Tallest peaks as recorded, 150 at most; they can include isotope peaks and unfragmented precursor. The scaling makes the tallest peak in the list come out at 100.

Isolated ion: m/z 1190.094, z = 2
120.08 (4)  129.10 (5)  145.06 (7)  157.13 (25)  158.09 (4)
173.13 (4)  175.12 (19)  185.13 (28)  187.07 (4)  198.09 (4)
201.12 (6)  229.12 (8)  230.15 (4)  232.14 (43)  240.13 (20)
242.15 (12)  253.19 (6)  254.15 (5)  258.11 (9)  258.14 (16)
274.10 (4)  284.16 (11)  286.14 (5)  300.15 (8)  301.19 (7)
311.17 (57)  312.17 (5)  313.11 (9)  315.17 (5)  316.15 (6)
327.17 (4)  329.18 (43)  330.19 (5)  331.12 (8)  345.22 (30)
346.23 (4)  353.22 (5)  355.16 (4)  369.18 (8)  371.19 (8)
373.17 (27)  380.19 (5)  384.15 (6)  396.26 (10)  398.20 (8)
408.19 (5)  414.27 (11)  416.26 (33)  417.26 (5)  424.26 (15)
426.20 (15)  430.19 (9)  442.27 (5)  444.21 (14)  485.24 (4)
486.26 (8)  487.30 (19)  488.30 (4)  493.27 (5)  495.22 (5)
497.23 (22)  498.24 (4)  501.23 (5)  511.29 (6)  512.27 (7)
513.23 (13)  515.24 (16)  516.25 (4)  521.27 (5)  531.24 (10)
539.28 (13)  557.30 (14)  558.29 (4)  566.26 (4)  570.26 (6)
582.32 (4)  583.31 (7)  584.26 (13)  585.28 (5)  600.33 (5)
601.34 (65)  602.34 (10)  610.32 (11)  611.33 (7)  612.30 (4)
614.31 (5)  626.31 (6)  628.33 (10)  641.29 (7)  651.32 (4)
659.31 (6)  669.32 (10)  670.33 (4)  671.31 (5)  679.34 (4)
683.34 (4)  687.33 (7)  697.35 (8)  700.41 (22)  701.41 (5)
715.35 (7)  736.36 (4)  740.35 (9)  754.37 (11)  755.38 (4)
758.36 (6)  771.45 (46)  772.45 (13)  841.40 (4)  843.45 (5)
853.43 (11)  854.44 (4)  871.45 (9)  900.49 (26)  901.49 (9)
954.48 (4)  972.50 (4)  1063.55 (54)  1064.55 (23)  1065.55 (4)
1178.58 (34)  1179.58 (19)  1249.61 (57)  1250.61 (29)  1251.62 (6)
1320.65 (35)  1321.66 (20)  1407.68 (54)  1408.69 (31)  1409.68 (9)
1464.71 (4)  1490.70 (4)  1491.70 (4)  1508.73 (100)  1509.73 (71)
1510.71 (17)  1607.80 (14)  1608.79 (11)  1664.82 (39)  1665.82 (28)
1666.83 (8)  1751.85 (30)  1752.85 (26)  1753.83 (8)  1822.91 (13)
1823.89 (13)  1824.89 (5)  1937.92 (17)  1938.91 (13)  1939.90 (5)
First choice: AIGSIDASGVTSAADYEAVNAALGR
Reliability: high, 99%
PTMs: none | Molecular formula: C100H163N29O38 | Share of listed intensity explained: 77% | Backbone bonds with an ion: 23 of 24 | Source protein: Peridinin-chlorophyll a-binding protein (PCP, A0A2U8YM09) | Position in protein: 285-309
Identified fragments:
  145.06 internal GS
  157.13 a2
  158.09 y1-NH3
  173.13 internal SI-CO
  175.12 y1
  185.13 b2
  187.07 internal DA
  201.12 internal SI
  229.12 internal ID
  232.14 y2
  240.13 internal IGS-H2O
  242.15 b3
  258.11 internal AAD
  258.14 internal IGS
  274.10 internal DAS
  300.15 internal IDA
  301.19 a4
  311.17 b4-H2O
  312.17 b4-H2O isotope
  315.17 internal ASGV
  316.15 internal SID
  329.18 b4
  330.19 b4 isotope
  331.12 internal DASG
  345.22 y3
  346.23 y3 isotope
  373.17 internal GSID
  414.27 a5
  416.26 y4
  417.26 y4 isotope
  424.26 b5-H2O
  442.27 b5
  487.30 y5
  539.28 b6-H2O
  557.30 b6
  600.33 a7
  601.34 y6
  602.34 y6 isotope
  610.32 b7-H2O
  628.33 b7
  697.35 b8-H2O
  700.41 y7
  701.41 y7 isotope
  715.35 b8
  754.37 b9-H2O
  755.38 b9-H2O isotope
  771.45 y8
  772.45 y8 isotope
  843.45 a10
  853.43 b10-H2O
  854.44 b10-H2O isotope
  871.45 b10
  900.49 y9
  901.49 y9 isotope
  954.48 b11-H2O
  972.50 b11
  1063.55 y10
  1064.55 y10 isotope
  1065.55 y10 2nd isotope
  1178.58 y11
  1179.58 y11 isotope
  1249.61 y12
  1250.61 y12 isotope
  1251.62 y12 2nd isotope
  1320.65 y13
  1321.66 y13 isotope
  1407.68 y14
  1408.69 y14 isotope
  1508.73 y15
  1509.73 y15 isotope
  1607.80 y16
  1608.79 y16 isotope
  1664.82 y17
  1665.82 y17 isotope
  1666.83 y17 2nd isotope
  1751.85 y18
  1752.85 y18 isotope
  1822.91 y19
  1937.92 y20
  1938.91 y20 isotope
  1939.90 y20 2nd isotope

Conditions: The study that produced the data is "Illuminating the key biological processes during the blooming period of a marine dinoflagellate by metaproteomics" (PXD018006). This sample is of Prorocentrum donghaiense origin. Sample conditions: material: cells (field phytoplankton); setting: coastal sea, dinoflagellate bloom area; extract: tryptic peptides, high-pH reversed-phase fraction. Enzymatic digestion was performed using trypsin. Acquisition: HCD on Q Exactive HF.